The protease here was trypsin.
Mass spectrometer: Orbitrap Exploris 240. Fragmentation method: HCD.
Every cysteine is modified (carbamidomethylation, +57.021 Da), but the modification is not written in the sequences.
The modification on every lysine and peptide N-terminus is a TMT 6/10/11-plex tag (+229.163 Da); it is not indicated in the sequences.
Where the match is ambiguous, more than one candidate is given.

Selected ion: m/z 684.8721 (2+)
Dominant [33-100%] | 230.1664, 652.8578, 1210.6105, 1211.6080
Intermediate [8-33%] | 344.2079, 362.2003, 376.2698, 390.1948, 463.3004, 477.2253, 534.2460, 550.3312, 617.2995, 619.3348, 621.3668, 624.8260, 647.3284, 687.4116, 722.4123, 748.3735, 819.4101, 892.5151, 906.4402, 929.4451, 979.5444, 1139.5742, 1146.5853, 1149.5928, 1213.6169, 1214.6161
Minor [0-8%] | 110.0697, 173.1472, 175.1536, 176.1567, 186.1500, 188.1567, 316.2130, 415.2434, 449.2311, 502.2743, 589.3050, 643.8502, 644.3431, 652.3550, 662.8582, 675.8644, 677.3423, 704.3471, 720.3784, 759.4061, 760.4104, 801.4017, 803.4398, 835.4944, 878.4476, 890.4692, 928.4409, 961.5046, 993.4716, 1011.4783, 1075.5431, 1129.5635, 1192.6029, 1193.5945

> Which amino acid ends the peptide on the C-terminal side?
K (lysine).

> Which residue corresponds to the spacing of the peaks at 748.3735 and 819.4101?
The gap is 71.0366, which matches alanine (A), residue mass 71.0371.

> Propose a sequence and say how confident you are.
CSGLTASSK
ID confidence: 99%
Other candidates: none found

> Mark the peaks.
230.1664	tag ion
362.2003	a1+
376.2698	y1+
390.1948	b1+
449.2311	a2+
463.3004	y2+
477.2253	b2+
534.2460	b3+
550.3312	y3+
619.3348	a4+
621.3668	y4+
647.3284	b4+
675.8644	precursor-H2O++
720.3784	a5+
722.4123	y5+
748.3735	b5+
801.4017	b6-H2O+
819.4101	b6+
835.4944	y6+
878.4476	a7+
892.5151	y7+
906.4402	b7+
979.5444	y8+
993.4716	b8+

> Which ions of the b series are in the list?
b1, b2, b3, b4, b5, b6, b7 and b8.

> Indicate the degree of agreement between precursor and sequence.
-13.7 ppm, based on a calculated m/z of 684.8815.